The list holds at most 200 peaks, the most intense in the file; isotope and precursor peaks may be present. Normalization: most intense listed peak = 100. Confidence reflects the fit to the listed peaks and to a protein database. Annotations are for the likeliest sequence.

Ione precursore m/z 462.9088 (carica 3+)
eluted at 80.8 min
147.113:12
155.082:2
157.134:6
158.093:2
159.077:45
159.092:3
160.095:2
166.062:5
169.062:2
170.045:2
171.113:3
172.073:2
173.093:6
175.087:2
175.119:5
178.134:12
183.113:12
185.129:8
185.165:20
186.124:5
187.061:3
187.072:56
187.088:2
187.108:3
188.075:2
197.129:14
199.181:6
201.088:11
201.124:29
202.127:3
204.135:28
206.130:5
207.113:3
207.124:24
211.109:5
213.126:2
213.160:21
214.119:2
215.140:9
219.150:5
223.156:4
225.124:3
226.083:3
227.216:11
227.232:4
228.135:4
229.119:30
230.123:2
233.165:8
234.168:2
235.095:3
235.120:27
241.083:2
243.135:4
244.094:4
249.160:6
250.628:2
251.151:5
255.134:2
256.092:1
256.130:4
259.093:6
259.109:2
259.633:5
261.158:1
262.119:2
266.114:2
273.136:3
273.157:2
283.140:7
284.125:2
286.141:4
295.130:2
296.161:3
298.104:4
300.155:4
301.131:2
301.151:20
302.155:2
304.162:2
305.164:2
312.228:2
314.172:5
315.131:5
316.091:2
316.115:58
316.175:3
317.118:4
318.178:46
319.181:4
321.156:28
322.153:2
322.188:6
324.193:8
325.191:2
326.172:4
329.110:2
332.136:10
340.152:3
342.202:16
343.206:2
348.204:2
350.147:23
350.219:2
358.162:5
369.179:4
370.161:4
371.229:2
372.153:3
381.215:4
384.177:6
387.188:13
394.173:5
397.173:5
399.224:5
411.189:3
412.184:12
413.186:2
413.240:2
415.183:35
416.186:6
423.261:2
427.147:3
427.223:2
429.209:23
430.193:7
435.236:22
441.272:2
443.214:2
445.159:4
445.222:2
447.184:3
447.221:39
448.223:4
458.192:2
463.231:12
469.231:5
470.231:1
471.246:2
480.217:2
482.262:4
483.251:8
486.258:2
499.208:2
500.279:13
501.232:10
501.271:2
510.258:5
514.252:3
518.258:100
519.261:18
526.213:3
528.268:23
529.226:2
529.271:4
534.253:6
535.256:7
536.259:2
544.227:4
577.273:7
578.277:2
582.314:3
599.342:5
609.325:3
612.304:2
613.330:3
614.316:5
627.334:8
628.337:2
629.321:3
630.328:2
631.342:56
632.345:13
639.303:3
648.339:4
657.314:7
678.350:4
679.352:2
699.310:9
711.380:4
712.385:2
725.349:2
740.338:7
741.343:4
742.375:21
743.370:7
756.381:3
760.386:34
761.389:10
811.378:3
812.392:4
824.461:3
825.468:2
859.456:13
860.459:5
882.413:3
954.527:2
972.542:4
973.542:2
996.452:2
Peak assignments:
y1 +K: 147.113
y2 +G: 204.135
y3 +N: 318.178
y4 +E: 447.221
y5 +A: 518.258
y5++: 259.633
y6 +L: 631.342
y6++: 316.175
y7 +E: 760.386
y8 +V: 859.456
y9 +L: 972.542
b2 +GE: 187.072
b3 +E: 316.115
b4 +V: 415.183
b5 +L: 528.268
b6 +V: 627.334
b7 +E: 756.381
y2-H2O: 186.124
y2-NH3: 187.108
y3-NH3: 301.151
y4-H2O: 429.209
y4-NH3: 430.193
y5-NH3: 501.232
y5-H2O++: 250.628
y6-H2O: 613.330
y6-NH3: 614.316
y7-H2O: 742.375
y9-H2O: 954.527
b2-H2O: 169.062
b3-H2O: 298.104
b4-H2O: 397.173
b5-H2O: 510.258
b6-H2O: 609.325
a2: 159.077
a4: 387.188
a6: 599.342
internal LA-CO: 157.134
internal NG: 172.073
internal AE-CO: 173.093
internal LA: 185.129
internal VL-CO: 185.165
internal AE: 201.088
internal EV-CO: 201.124
internal EV-H2O: 211.109
internal VL: 213.160
internal EL-CO: 215.140
internal EL-H2O: 225.124
internal EN-H2O: 226.083
internal EV: 229.119
internal EE-H2O: 241.083
internal EL: 243.135
internal EN: 244.094
internal EE: 259.093
internal ELA-H2O: 296.161
internal VLV: 312.228
internal ELA: 314.172
internal AEN: 315.131
internal EVL-H2O: 324.193
internal EEV-H2O: 340.152
internal EVL: 342.202
internal EEV: 358.162
internal AENG: 372.153
internal VELA: 413.240
internal EVLV: 441.272
internal ELAE: 443.214
internal EEVL: 471.246
b2 isotope: 188.075
internal EV-CO isotope: 202.127
internal EV isotope: 230.123
y3-NH3 isotope: 302.155
b3 isotope: 317.118
y3 isotope: 319.181
internal EVL isotope: 343.206
b4 isotope: 416.186
y4 isotope: 448.223
y5 isotope: 519.261
b5 isotope: 529.271
b6 isotope: 628.337
y6 isotope: 632.345
y7 isotope: 761.389
y8 isotope: 860.459
y9 isotope: 973.542
Proposed sequence: GEEVLVELAENGK
Posterior probability: 99%
Modified residues: none | Chemical formula: C59H99N15O23 | Monoisotopic mass: 1385.7038 Da | Precursor mass error: +0.5 ppm | Intensity explained: 64% | Backbone bonds with an ion: 11 of 12 | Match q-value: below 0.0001 | Protein's organism: Danio rerio | Observed mass: 1385.705 Da | Order taken from the database: G1-E2

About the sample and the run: The analysed material came from Danio rerio. Digestion: trypsin. Dissociation method: HCD.